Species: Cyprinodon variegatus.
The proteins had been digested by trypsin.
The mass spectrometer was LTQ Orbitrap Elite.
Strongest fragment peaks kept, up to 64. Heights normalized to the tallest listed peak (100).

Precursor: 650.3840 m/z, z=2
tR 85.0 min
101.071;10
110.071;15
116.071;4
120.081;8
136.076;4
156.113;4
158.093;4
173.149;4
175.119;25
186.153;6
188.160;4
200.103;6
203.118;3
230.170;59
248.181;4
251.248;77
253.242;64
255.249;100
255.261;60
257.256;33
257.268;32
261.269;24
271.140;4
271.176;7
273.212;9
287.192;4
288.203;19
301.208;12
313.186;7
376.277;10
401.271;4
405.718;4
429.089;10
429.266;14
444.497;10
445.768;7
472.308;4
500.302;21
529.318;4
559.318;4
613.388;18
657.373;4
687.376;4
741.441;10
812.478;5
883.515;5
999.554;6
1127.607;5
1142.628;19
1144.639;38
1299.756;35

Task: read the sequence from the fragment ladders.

A precursor at m/z 650.3840 with charge 2+ means a neutral mass of 1298.753 Da.

y ions: C-terminus first, starting mass water plus a proton (19.018):
y1 175.119: +156.101 = R
y2 288.203: +113.084 = L/I
y? 559.318: +271.115 = a mass that would fit D + R
y? 687.376: +128.058 = Q
y? 999.554: +312.178 = residues not identified by this step
From the final y ion to the whole peptide (MH+): 300.21 = A with the terminal +229.16

We read the b series from the N-terminus, starting from a proton (1.007):
b1 301.208: +300.201 = A with the terminal +229.16
b2 429.266: +128.058 = Q
b3 500.302: +71.036 = A
b4 613.388: +113.086 = L/I
b5 741.441: +128.053 = Q
b6 812.478: +71.037 = A
b7 883.515: +71.037 = A
Step from the last b ion to MH+ less water: 398.24 = residues not identified by this step

Joining the ladders at b 883.515 and y 288.203: 129.05 = E

We match the spectrum to [TMT6plex]-AQALQAAELR, calculated mass 1298.751 Da. The mass differences alone cannot distinguish L from I.

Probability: 99%
Matched peaks:
175.119,y1
288.203,y2
559.318,y5
687.376,y6
999.554,y9
301.208,b1
429.266,b2
500.302,b3
613.388,b4
741.441,b5
812.478,b6
883.515,b7
158.093,y1-NH3
271.176,y2-NH3
273.212,a1
401.271,a2
472.308,a3
1299.756,parent
271.140,int(QAA)
313.186,int(QAL)
101.071,imm. Q
230.170,cleaved tag